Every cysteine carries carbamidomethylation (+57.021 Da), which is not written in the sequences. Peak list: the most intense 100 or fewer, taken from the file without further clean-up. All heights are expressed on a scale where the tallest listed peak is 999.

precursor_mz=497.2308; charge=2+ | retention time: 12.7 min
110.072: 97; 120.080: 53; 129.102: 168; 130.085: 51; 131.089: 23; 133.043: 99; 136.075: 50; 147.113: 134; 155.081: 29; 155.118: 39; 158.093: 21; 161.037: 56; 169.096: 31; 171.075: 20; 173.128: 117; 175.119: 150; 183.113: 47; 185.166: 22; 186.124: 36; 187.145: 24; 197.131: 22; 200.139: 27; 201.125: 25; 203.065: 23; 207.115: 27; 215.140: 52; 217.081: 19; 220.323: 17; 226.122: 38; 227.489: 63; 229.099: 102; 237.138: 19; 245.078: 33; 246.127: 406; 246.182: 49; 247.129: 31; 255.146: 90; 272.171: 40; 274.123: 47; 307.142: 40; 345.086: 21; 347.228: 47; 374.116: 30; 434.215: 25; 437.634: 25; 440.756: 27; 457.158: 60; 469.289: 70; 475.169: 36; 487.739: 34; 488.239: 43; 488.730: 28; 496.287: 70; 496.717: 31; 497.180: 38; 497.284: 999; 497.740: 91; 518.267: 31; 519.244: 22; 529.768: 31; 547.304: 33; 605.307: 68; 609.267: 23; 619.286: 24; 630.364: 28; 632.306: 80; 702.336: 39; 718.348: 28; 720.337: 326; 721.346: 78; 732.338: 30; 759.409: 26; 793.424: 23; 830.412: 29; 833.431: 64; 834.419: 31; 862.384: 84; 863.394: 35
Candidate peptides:
- CLDEETVK - 99%
Mods: only the fixed ones
Calculated mass: 992.4485 Da
Mass error: -1.4 ppm
Explained intensity: 31%
Precursor neutral mass: 992.447 Da
Residues the ladder does not order: none
Identified fragments: y1-H2O 129.102; y1-NH3 130.085; a1 133.043; y1 147.113; a2 246.127; y2 246.182; a2+i 247.129; b2 274.123; y3 347.228; internal-DEET 475.169; y5 605.307; y6-H2O 702.336; y6 720.337; y6+i 721.346; y7 833.431

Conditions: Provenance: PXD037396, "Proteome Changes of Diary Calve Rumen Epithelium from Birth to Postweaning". Origin (species): Bos taurus. Conditions of this sample: strain: Holstein; material: rumen epithelium. The enzyme used for digestion was trypsin. The spectra come from Q Exactive HF, and fragmentation was by HCD.